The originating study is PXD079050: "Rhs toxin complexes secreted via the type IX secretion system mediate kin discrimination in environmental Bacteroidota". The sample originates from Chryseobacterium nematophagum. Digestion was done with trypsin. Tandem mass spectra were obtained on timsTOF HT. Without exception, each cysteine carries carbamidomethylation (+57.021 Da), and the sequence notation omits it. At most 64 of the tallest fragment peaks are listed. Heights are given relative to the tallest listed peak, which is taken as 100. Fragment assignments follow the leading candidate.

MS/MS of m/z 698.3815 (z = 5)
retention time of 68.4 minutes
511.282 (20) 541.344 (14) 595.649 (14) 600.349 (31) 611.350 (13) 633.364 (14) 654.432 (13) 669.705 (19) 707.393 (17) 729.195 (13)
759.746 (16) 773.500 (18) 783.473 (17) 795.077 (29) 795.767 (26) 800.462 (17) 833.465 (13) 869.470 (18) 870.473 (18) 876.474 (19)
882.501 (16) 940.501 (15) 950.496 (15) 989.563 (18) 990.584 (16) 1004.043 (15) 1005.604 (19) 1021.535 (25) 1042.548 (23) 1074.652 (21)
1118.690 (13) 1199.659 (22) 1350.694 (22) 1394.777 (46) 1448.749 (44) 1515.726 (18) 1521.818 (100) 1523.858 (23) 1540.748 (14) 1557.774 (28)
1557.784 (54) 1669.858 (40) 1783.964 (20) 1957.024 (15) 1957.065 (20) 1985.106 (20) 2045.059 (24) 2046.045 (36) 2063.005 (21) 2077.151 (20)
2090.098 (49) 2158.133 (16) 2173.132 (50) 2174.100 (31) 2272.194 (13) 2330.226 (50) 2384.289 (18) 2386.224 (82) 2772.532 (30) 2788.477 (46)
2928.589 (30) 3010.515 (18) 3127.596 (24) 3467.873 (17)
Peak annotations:
y5 600.349
b7 773.500
y7 800.462
b9 989.563
b12-NH3 1199.659
y14 1521.818
y18 1957.024
y20 2173.132
y21 2272.194
y23 2386.224
Rank 1: LKVFTLAESLGGVESLANHPALMTHASIPAEKR, 90%
Mods: none
Monoisotopic mass: 3486.8657 Da
Bonds covered: 9 of 32